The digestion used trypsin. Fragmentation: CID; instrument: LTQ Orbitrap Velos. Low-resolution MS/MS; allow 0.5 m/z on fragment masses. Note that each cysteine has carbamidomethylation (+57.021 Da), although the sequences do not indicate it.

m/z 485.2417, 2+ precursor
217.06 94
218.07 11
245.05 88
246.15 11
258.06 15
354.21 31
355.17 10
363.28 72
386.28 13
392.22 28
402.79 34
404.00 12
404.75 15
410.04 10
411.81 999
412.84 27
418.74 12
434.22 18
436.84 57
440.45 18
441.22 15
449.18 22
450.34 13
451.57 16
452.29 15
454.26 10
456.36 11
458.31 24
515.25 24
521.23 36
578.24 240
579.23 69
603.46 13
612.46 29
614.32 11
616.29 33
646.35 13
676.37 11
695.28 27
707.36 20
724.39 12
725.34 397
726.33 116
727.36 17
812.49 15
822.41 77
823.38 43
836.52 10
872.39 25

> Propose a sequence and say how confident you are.
- FPFGSASEK [0.90]

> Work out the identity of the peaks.
217.06 a2, 245.05 b2, 354.21 y7-H2O 2+, 392.22 b3, 402.79 y8-H2O 2+, 411.81 y8 2+, 449.18 b4, 521.23 y5, 578.24 y6, 579.23 y6 isotope, 707.36 y7-H2O, 725.34 y7, 726.33 y7 isotope, 822.41 y8, 823.38 b8

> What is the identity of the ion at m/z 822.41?
What appears at m/z 822.41 is y8, namely the last 8 residues (PFGSASEK), charge 1+.

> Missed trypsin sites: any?
No missed cleavages.

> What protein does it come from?
L-ribulose-5-phosphate 3-epimerase (sgaU, Q600L5, Mesomycoplasma hyopneumoniae), residues 99 to 107.

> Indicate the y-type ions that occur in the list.
y5, y6, y7 and y8.